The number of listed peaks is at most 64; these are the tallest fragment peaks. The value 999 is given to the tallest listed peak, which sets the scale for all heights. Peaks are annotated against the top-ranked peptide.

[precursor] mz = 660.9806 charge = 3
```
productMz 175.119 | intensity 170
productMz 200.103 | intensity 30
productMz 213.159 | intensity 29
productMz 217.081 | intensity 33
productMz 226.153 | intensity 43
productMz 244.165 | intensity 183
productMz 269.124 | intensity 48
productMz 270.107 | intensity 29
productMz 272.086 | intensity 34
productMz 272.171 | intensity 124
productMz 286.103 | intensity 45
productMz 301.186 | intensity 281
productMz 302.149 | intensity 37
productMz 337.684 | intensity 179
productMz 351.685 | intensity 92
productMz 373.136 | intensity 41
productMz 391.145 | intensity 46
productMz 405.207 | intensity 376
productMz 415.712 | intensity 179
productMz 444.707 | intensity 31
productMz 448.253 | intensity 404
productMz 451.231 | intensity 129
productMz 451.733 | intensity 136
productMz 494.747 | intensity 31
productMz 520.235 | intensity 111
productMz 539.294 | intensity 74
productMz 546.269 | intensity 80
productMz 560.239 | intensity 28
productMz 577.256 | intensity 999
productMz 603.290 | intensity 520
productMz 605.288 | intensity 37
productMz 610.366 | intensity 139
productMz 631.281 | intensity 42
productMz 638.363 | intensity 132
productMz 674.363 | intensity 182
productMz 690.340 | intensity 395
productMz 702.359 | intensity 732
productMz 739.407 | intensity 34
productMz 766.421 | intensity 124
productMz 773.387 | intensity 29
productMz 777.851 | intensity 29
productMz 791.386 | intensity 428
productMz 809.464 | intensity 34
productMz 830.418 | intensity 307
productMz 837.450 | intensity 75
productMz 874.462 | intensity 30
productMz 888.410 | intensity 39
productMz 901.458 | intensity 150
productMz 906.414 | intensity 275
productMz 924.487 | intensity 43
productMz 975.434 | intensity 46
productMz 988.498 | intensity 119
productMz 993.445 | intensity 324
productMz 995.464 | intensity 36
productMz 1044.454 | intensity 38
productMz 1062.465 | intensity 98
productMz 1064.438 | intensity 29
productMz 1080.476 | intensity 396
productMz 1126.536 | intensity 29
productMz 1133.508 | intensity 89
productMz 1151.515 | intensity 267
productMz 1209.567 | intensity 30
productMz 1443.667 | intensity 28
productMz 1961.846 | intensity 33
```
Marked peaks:
ion	m/z
y1 +R	175.119
y3 +TE	405.207
y4 +D	520.235
y5 +G	577.256
y6 +I	690.340
y7 +T	791.386
y8 +D	906.414
y9 +S	993.445
y10 +S	1080.476
y11 +A	1151.515
b4	546.269
b5 +G	603.290
b5^2+	302.149
b6 +V	702.359
b6^2+	351.685
b7 +Q	830.418
b7^2+	415.712
b8 +A	901.458
b8^2+	451.231
b9^2+ +S	494.747
y8-H2O	888.410
y8-H2O^2+	444.707
y9-H2O	975.434
y10-H2O	1062.465
y11-H2O	1133.508
y12-H2O^2+	631.281
b5-CH4SO	539.294
b6-CH4SO	638.363
b7-CH4SO	766.421
b9-CH4SO	924.487
a6	674.363
internal QA	200.103
internal DT	217.081
internal SSDT	391.145
b8^2+ iso1	451.733
Best candidate: M(ox)RELGVQASSDTIGDTER
Reliability: high
Calculated monoisotopic mass: 1979.9218 Da; Error: -0.9 ppm; Share of listed intensity explained: 76%; Cleavages seen: 13 of 17; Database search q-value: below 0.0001; Order not fixed by the main ion series: M1-L4, T16-E17

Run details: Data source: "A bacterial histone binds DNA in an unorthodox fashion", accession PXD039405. Sample conditions: organism: Bdellovibrio bacteriovorus; material: cells; extract: whole cell extract; method: Q Exactive, HCD, 120 min gradient. Protein cleavage by trypsin. Fragmentation mode: HCD.